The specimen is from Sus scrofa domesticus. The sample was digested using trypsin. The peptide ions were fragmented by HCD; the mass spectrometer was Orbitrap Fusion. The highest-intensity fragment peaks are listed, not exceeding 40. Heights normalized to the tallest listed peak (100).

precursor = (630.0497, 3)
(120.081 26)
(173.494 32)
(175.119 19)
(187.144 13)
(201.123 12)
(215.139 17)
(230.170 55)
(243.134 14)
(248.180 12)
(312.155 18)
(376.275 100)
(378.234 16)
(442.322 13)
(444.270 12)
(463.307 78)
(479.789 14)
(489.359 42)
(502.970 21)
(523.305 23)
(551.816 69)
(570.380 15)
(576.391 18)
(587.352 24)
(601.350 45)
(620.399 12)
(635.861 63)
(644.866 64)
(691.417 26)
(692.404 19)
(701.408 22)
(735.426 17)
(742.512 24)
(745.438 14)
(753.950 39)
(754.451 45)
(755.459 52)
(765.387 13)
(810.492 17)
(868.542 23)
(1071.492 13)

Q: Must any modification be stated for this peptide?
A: Yes. Mods: a TMT 6/10/11-plex tag on the N-terminus and a TMT 6/10/11-plex tag on K13.

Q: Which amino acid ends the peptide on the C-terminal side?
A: Lysine (K)

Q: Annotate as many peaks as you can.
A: 376.275 = y1, 489.359 = y2, 620.399 = y3, 735.426 = y4, 442.322 = b2, 570.380 = b3, 755.459 = b5, 868.542 = b6, 230.170 = tag ion

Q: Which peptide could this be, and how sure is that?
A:
* (+229.16)-LVQQGLLTADMLK(+229.16) (confidence 99%)

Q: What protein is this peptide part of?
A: ATP-dependent RNA helicase SUPV3L1, mitochondrial (A0A8D1IB13), residues 745 to 757 (not unique: other genes encoding it, 9).

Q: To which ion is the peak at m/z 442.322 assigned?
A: m/z: 442.322 | Ion: b2 | Description: the first 2 residues (LV), charge 1+

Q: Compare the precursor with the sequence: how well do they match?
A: Referenced to the computed m/z of 630.0496, the error is +0.2 ppm.